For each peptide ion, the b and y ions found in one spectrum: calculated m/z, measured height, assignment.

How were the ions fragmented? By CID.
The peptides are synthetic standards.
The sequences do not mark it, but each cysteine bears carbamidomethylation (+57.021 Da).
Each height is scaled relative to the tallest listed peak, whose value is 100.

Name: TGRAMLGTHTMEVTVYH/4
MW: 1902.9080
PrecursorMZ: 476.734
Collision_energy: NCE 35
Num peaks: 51
156.0768 5 y1+
158.0924 1 b3++
159.0764 1 b2+
160.0737 1 y2++
193.6110 1 b4++
209.6079 1 y3++
259.1312 2 b5++
260.1317 8 y4++
309.1606 1 b9+++
309.6659 4 y5++
315.6732 6 b6++
319.1401 7 y2+
342.8432 2 b10+++
344.1840 1 b7++
374.1872 2 y6++
386.2146 2 b4+
386.5233 2 b11+++
406.5255 1 y10+++
418.2085 15 y3+
429.5375 13 b12+++
439.7075 2 y7++
462.5603 100 b13+++
490.2313 3 y8++
506.9075 1 y13+++
513.7611 6 b10++
517.2551 5 b5+
519.2562 30 y4+
529.2657 2 b15+++
530.5865 3 y14+++
558.7607 3 y9++
579.2814 6 b11++
582.6202 2 y15+++
601.6274 8 y16+++
618.3246 4 y5+
630.3392 4 b6+
637.7953 27 y11++
643.8026 92 b12++
687.3607 1 b7+
693.3369 30 b13++
694.3373 16 y12++
743.8607 2 b14++
747.3672 2 y6+
759.8576 1 y13++
788.4083 1 b8+
793.3949 1 b15++
795.3762 1 y14++
874.9266 1 b16++
878.4077 1 y7+
901.9374 1 y16++
925.4672 1 b9+
979.4553 1 y8+

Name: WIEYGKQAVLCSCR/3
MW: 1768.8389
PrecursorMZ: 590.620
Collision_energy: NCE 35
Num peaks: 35
168.0784 1 y2++
175.1190 1 y1+
211.5945 1 y3++
291.6098 2 y4++
300.1707 10 b2+
335.1496 1 y2+
348.1518 9 y5++
389.2001 1 b6++
397.6860 2 y6++
422.1816 12 y3+
429.2133 6 b3+
433.2046 1 y7++
488.7480 7 b8++
497.2339 1 y8++
538.2822 16 b9++
561.2814 2 y9++
582.2123 38 y4+
592.2766 1 b4+
649.2980 2 b5+
671.3237 23 y11++
674.8395 6 b11++
695.2963 28 y5+
718.3556 1 b12++
735.8450 100 y12++
777.3930 2 b6+
792.3871 9 y13++
794.3647 4 y6+
798.3709 1 b13++
865.4019 1 y7+
905.4516 1 b7+
976.4887 4 b8+
993.4604 1 y8+
1075.5571 6 b9+
1121.5554 1 y9+
1188.6411 1 b10+

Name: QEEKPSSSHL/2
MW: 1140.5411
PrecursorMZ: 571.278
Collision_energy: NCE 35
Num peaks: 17
258.1085 13 b2+
269.1608 11 y2+
356.1928 4 y3+
378.2060 17 y7++
387.1510 6 b3+
437.2010 1 b8++
442.7273 30 y8++
443.2249 30 y4+
505.7305 89 b9++
507.2485 6 y9++
515.2460 27 b4+
530.2569 5 y5+
627.3097 100 y6+
699.3308 1 b6+
755.4046 12 y7+
873.3948 2 b8+
884.4472 32 y8+

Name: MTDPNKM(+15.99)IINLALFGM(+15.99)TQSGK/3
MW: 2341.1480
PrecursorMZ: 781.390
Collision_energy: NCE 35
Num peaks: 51
233.0954 1 b2+
291.1663 12 y3+
334.1576 1 y6++
344.1602 1 b6++
348.1224 2 b3+
417.6779 1 b7++
419.2249 5 y4+
436.2025 3 y8++
445.1751 1 b4+
474.2199 2 b8++
492.7446 5 y9++
520.2725 12 y5+
528.2631 4 y10++
530.7619 2 b9++
559.2181 2 b5+
584.8052 4 y11++
587.7834 15 b10++
641.8267 4 y12++
644.3254 34 b11++
667.3079 18 y6+
679.8440 100 b12++
687.3130 8 b6+
698.3687 4 y13++
724.3294 80 y7+
736.3860 82 b13++
754.9107 16 y14++
809.9202 50 b14++
828.4284 15 y15++
834.3484 5 b7+
838.4310 22 b15++
871.3978 67 y8+
892.4759 3 y16++
911.9487 7 b16++
947.4325 5 b8+
949.4974 5 y17++
962.4725 17 b17++
984.4819 32 y9+
998.0237 2 y18++
1055.5190 17 y10+
1055.5372 17 y19++
1060.5166 9 b9+
1070.0178 40 b19++
1098.5286 13 b20++
1168.6030 2 y11+
1174.5594 5 b10+
1282.6460 1 y12+
1287.6436 3 b11+
1358.6807 6 b12+
1395.7301 1 y13+
1471.7648 2 b13+
1618.8331 1 b14+

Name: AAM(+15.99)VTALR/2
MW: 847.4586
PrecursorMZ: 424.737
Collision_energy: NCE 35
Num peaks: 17
143.0815 3 b2+
175.1190 7 y1+
230.6475 1 y4++
280.1818 1 y5++
288.2030 8 y2+
290.1169 22 b3+
353.6995 100 y6++
359.2401 23 y3+
389.1853 37 b4+
389.2180 37 y7++
460.2878 60 y4+
490.2330 12 b5+
559.3562 63 y5+
561.2701 4 b6+
674.3542 6 b7+
706.3916 24 y6+
777.4287 1 y7+